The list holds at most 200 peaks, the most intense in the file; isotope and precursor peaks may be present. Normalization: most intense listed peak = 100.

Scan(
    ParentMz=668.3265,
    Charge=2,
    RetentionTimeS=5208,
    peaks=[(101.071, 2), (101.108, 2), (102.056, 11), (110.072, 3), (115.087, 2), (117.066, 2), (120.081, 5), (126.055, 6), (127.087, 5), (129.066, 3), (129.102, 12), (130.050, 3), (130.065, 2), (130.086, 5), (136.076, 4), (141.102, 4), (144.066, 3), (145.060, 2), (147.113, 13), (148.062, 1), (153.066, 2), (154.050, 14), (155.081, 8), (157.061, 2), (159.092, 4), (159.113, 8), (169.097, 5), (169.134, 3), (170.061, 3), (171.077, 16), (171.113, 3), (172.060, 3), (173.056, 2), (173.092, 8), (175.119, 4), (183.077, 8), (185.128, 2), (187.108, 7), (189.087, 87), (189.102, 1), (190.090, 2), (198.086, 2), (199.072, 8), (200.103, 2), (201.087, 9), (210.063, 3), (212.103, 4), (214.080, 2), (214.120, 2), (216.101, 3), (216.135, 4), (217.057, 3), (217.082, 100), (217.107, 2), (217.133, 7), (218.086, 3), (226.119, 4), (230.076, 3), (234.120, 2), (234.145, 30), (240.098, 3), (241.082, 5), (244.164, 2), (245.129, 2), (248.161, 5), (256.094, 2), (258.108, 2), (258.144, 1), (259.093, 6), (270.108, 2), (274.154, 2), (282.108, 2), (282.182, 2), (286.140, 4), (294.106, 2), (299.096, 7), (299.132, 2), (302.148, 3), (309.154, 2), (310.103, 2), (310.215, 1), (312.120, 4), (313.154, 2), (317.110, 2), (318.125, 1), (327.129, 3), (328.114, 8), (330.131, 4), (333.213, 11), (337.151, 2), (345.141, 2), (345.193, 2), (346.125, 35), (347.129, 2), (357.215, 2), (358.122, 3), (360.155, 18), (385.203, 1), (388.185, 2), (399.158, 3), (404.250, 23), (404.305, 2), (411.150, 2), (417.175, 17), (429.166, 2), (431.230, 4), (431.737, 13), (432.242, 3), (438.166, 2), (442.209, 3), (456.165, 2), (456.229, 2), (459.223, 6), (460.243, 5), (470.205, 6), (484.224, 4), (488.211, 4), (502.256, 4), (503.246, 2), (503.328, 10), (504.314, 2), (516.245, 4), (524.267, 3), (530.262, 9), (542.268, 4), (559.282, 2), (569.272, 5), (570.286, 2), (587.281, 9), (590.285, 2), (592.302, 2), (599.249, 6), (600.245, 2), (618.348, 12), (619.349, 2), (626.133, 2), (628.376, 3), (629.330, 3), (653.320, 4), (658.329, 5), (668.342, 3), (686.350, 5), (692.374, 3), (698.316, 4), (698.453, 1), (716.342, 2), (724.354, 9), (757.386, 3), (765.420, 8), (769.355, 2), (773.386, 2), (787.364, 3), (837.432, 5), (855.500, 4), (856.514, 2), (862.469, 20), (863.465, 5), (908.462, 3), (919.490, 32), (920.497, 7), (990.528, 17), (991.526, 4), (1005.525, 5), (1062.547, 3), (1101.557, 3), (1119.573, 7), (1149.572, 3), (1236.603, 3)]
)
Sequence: SEEAGPFDVAVSK
Confidence in the match: very strong
Mods: none | Calculated mass: 1334.6354 Da | Precursor mass error: +2.3 ppm | Intensity explained: 66% | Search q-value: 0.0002 | Protein match: KASH (Klarsicht/ANC-1/Syne Homology) Domain Protein (kdp-1, Q95PZ1) | Location: 96-108 | Organism: Caenorhabditis elegans | Observed mass: 1334.638 Da | Residues whose order the peaks leave open: S1-E2, D8-V9
Peak identities:
217.08	b2
189.09	a2
346.13	b3
919.49	y9
234.15	y2
404.25	y4
862.47	y8
360.16	int PFD
990.53	y10
417.18	int GPFD
431.74	y8 2+
147.11	y1
618.35	y6
129.10	y1-H2O
102.06	E immonium
333.21	y3
530.26	int PFDVA
201.09	int EA
199.07	b2-H2O
183.08	int EA-H2O
173.09	int EA-CO
155.08	int GP
765.42	y7
328.11	b3-H2O
159.11	int VS-CO
1119.57	y11
187.11	int VS
920.50	y9 isotope
217.13	int PF-CO
259.09	int EE
459.22	int PFDV
241.08	int EE-H2O
127.09	int GP-CO
169.10	int VS-H2O
130.09	y1-NH3
460.24	y9 2+
120.08	F immonium
863.47	y8 isotope
286.14	int DVA
312.12	int EEA-H2O
216.14	y2-H2O
226.12	int AGP
991.53	y10 isotope
330.13	int EEA
302.15	int GPF
629.33	int PFDVAV
1101.56	y11-H2O
432.24	y8 2+ isotope
129.07	int AG
171.11	int VA
218.09	b2 isotope
240.10	int EAG-H2O
258.11	int EAG
101.11	K immonium
101.07	int AG-CO
245.13	int PF
357.22	int VAVS
619.35	y6 isotope
190.09	a2 isotope
347.13	b3 isotope
258.14	int AVS

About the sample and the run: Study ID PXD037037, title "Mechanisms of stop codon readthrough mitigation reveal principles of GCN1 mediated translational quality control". The study covers Caenorhabditis elegans and Homo sapiens. Worm lysates were used for GFP-Trap or UV-crosslinked biotinylated-probe mRNA pull-down. Bound proteins were digested on-bead with the iST kit (trypsin) and measured label-free on a Q Exactive HF. The proteins underwent trypsin digestion. Measured on Q Exactive HF (HCD).